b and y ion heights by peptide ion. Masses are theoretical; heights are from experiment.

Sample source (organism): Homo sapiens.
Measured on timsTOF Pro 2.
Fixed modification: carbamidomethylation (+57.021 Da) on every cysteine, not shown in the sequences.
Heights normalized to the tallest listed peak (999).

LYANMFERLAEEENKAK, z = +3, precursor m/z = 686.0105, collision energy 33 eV
* 277.155 <150> b2
* 295.169 <118> y5++
* 346.245 <88> y3
* 348.192 <220> b3
* 460.288 <90> y4
* 462.235 <65> b4
* 513.247 <142> b8++
* 589.330 <41> y5
* 593.275 <27> b5
* 594.323 <55> y10++
* 658.844 <152> y11++
* 718.373 <45> y6
* 732.378 <173> y12++
* 734.350 <21> b12++
* 740.344 <32> b6
* 797.898 <134> y13++
* 847.416 <96> y7
* 854.920 <340> y14++
* 890.438 <999> y15++
* 918.453 <26> y8
* 955.459 <48> b16++
* 971.970 <296> y16++
* 1025.487 <48> b8
* 1031.537 <39> y9
* 1187.638 <31> y10

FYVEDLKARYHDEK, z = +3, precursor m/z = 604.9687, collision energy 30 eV
* 276.155 <250> y2
* 311.139 <704> b2
* 391.182 <223> y3
* 424.206 <50> y6++
* 561.801 <227> b9++
* 580.315 <216> y9++
* 637.828 <168> y10++
* 691.305 <79> y5
* 702.349 <268> y11++
* 711.862 <198> b11++
* 751.884 <999> y12++
* 769.375 <145> b12++
* 833.415 <281> y13++
* 833.897 <207> b13++
* 918.443 <154> y7

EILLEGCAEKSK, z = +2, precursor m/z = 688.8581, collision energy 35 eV
* 243.134 <831> b2
* 356.218 <999> b3
* 362.240 <862> y3
* 491.282 <503> y4
* 562.320 <519> y5
* 598.345 <374> b5
* 722.350 <686> y6
* 779.372 <694> y7
* 815.397 <496> b7
* 908.414 <579> y8
* 1021.498 <420> y9
* 1134.582 <435> y10
* 1143.571 <694> b10

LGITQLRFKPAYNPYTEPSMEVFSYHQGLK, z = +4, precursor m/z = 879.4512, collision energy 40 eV
* 317.218 <645> y3
* 385.245 <550> b4
* 391.748 <120> b7++
* 445.277 <582> y4
* 490.253 <892> y8++
* 529.329 <588> b9++
* 539.788 <999> y9++
* 582.336 <57> y5
* 669.829 <272> y11++
* 745.399 <569> y6
* 751.928 <613> b13++
* 761.872 <790> y13++
* 832.431 <765> y7
* 881.986 <670> b15++
* 979.500 <386> y8
* 997.031 <619> b17++
* 1006.975 <600> y17++
* 1057.652 <57> b9
* 1078.568 <411> y9
* 1089.073 <677> b19++
* 1154.593 <576> b20++
* 1219.115 <639> b21++
* 1225.742 <228> b11
* 1229.573 <398> y21++
* 1268.649 <480> b22++

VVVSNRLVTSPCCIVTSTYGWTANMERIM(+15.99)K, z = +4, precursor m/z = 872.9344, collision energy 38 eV
* 298.213 <123> b3
* 385.245 <105> b4
* 434.274 <530> b8++
* 484.798 <513> b9++
* 499.287 <158> b5
* 648.315 <543> y10++
* 655.389 <548> b6
* 656.856 <44> b12++
* 736.871 <723> b13++
* 758.358 <447> y12++
* 768.473 <513> b7
* 793.413 <272> b14++
* 852.398 <631> y14++
* 867.541 <267> b8
* 893.471 <333> b16++
* 902.921 <579> y15++
* 937.459 <267> y7
* 952.456 <526> y16++
* 968.589 <609> b9
* 1008.497 <184> y8
* 1008.998 <245> y17++
* 1055.621 <259> b10
* 1069.043 <579> b19++
* 1089.013 <298> y18++
* 1097.553 <999> b20++
* 1169.028 <386> y19++
* 1217.555 <714> y20++
* 1261.071 <386> y21++
* 1295.624 <259> y10
* 1311.595 <609> y22++
* 1472.735 <311> b13

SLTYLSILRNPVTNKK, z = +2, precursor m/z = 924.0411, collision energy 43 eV
* 275.208 <736> y2
* 302.171 <503> b3
* 465.234 <398> b4
* 490.298 <999> y4
* 686.420 <488> y6
* 778.435 <533> b7
* 800.462 <353> y7
* 956.564 <466> y8
* 1069.648 <421> y9
* 1161.663 <263> b10
* 1357.784 <376> b12

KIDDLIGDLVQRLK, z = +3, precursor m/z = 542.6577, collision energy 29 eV
* 322.216 <494> y5++
* 378.758 <999> y6++
* 416.298 <425> y3
* 436.272 <693> y7++
* 464.782 <368> y8++
* 472.240 <210> b4
* 544.357 <471> y4
* 577.866 <659> y10++
* 585.324 <321> b5
* 635.380 <368> y11++
* 643.425 <578> y5
* 683.888 <566> b12++
* 692.893 <612> y12++
* 698.408 <218> b6
* 740.430 <406> b13++
* 749.435 <429> y13++
* 755.430 <149> b7
* 756.509 <210> y6
* 870.457 <115> b8
* 871.536 <337> y7
* 928.557 <302> y8
* 983.541 <165> b9
* 1041.641 <42> y9
* 1082.609 <195> b10
* 1210.668 <302> b11
* 1384.779 <299> y12

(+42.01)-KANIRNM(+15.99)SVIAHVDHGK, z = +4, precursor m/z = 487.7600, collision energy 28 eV
* 341.193 <808> y3
* 346.677 <916> y6++
* 382.196 <623> y7++
* 438.738 <535> y8++
* 456.220 <999> y4
* 555.289 <554> y5
* 692.347 <922> y6
* 740.378 <465> y13++
* 763.385 <516> y7
* 876.469 <471> y8
* 886.456 <375> b7

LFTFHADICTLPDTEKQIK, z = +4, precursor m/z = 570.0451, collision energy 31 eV
* 260.197 <144> y2
* 261.160 <156> b2
* 359.190 <160> b6++
* 362.207 <138> b3
* 373.724 <155> y6++
* 388.255 <100> y3
* 416.703 <190> b7++
* 431.237 <188> y7++
* 473.245 <109> b8++
* 479.764 <683> y8++
* 516.350 <199> y4
* 536.306 <167> y9++
* 553.260 <179> b9++
* 586.830 <145> y10++
* 603.784 <123> b10++
* 645.393 <102> y5
* 646.335 <91> b5
* 666.845 <277> y11++
* 717.372 <143> b6
* 723.387 <158> y12++
* 746.441 <232> y6
* 816.419 <133> y14++
* 832.399 <179> b7
* 861.468 <100> y7
* 884.949 <100> y15++
* 945.459 <58> b16++
* 945.483 <37> b8
* 958.483 <159> y16++
* 958.520 <999> y8
* 1071.604 <104> y9
* 1172.652 <91> y10
* 1206.561 <231> b10
* 1332.683 <134> y11

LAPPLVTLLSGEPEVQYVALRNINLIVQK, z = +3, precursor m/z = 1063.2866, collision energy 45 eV
* 492.318 <255> b5
* 591.386 <758> b6
* 692.434 <475> b7
* 805.518 <751> b8
* 918.602 <283> b9
* 999.081 <999> y17++
* 1005.634 <460> b10
* 1063.602 <794> y18++
* 1092.113 <815> y19++
* 1135.629 <864> y20++
* 1192.171 <559> y21++
* 1299.237 <531> y23++

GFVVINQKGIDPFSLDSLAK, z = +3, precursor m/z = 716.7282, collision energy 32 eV
* 205.097 <673> b2
* 304.166 <427> b3
* 403.234 <437> b4
* 418.266 <309> y4
* 472.272 <444> b9++
* 489.269 <590> y9++
* 516.318 <347> b5
* 528.814 <142> b10++
* 533.293 <153> y5
* 546.782 <381> y10++
* 586.327 <479> b11++
* 630.361 <243> b6
* 631.835 <538> y12++
* 634.854 <399> b12++
* 646.377 <402> y6
* 695.882 <385> y13++
* 733.409 <291> y7
* 751.904 <430> b14++
* 758.420 <132> b7
* 759.912 <413> y14++
* 816.933 <624> y15++
* 865.959 <385> b16++
* 873.475 <399> y16++
* 880.477 <69> y8
* 923.009 <999> y17++
* 943.536 <222> b9
* 972.544 <395> y18++
* 977.530 <493> y9
* 1056.620 <222> b10
* 1092.557 <87> y10
* 1171.647 <208> b11
* 1205.641 <69> y11
* 1262.663 <142> y12
* 1390.758 <184> y13

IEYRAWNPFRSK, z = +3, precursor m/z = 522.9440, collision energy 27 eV
* 317.687 <257> y5++
* 390.246 <185> y3
* 410.211 <338> b6++
* 467.233 <231> b7++
* 537.314 <119> y4
* 581.317 <195> y9++
* 633.336 <300> b5
* 634.367 <701> y5
* 662.849 <999> y10++
* 727.370 <400> y11++
* 748.410 <309> y6
* 819.415 <202> b6
* 933.458 <371> b7
* 934.489 <105> y7
* 1005.526 <29> y8